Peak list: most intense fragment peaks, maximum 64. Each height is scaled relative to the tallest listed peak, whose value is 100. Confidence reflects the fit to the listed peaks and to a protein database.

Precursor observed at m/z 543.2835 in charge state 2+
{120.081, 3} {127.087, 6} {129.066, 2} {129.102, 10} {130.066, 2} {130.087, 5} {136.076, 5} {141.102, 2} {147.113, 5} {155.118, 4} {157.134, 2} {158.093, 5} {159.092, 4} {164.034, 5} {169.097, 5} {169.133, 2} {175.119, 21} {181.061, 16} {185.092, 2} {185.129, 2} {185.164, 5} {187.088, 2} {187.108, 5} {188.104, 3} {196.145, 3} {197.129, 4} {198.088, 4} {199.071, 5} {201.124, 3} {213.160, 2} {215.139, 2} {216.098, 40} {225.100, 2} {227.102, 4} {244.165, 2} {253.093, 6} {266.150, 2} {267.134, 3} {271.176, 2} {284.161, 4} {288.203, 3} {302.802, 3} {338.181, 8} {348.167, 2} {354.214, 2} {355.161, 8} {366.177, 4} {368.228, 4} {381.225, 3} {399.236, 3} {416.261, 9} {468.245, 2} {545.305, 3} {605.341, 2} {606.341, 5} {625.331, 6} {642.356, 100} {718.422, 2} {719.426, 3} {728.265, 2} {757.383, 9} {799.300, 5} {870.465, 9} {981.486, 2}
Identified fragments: y1 +R at 175.119 | y2 +L at 288.203 | y3 +Q at 416.261 | y4 +E at 545.305 | y5 +P at 642.356 | y6 +D at 757.383 | y7 +I at 870.465 | b2 +SQ at 216.098 | y1-NH3 at 158.093 | y2-NH3 at 271.176 | y3-NH3 at 399.236 | y5-NH3 at 625.331 | b2-H2O at 198.088 | b2-NH3 at 199.071 | a2 at 188.104 | int PE at 227.102 | int PEQ at 355.161 | int PEQL at 468.245
Best hit: SQIDPEQLR (0.99)
Elemental formula: C45H76N14O17
Theoretical neutral mass: 1084.5513 Da
Precursor error: +1.1 ppm
Explained intensity: 58%
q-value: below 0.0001
From protein: tRNA/rRNA methyltransferase (PMI0401, B4EUY2)
Position in protein: 114-122
Organism: Proteus mirabilis

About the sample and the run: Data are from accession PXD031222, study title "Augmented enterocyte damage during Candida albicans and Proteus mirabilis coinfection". Species in the dataset: Candida albicans and Proteus mirabilis HI4320. Sample details: strain: HI4320; medium: KBM cell culture medium; treatment: none (unconditioned medium); time: 5 h. The enzyme used for digestion was trypsin. Instrument of acquisition: Q Exactive HF.